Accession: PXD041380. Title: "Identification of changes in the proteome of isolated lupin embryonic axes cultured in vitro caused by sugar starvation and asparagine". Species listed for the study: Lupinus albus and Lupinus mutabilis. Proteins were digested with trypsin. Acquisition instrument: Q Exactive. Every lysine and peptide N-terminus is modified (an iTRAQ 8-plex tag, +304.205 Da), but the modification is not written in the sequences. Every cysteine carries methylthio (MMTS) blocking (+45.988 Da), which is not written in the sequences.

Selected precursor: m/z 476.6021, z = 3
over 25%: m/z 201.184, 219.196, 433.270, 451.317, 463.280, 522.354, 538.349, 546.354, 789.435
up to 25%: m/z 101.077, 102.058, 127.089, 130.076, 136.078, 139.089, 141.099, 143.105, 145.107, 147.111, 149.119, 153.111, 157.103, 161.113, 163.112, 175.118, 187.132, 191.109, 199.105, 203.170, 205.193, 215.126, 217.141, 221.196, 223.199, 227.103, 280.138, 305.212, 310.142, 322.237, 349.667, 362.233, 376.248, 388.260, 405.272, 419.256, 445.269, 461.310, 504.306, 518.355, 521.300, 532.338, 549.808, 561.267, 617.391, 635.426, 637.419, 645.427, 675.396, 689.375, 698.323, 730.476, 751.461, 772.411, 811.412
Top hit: GAALLHEEGAR
Match probability: 99%
PTMs: only the fixed ones
Formula: C54[13C]7H102N19[15N]O19
Calculated monoisotopic mass: 1426.7835 Da
Error: +0.7 ppm
Backbone bonds with an ion: 7 of 10
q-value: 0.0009
Fragment assignments:
| m/z | ion |
|---|---|
| 433.27 | b2 |
| 305.21 | intact tag |
| 504.31 | b3 |
| 617.39 | b4 |
| 698.32 | y6 |
| 561.27 | y5 |
| 349.67 | y6 2+ |
| 405.27 | a2 |
| 362.23 | b1 |
| 811.41 | y7 |
| 175.12 | y1 |
| 730.48 | b5 |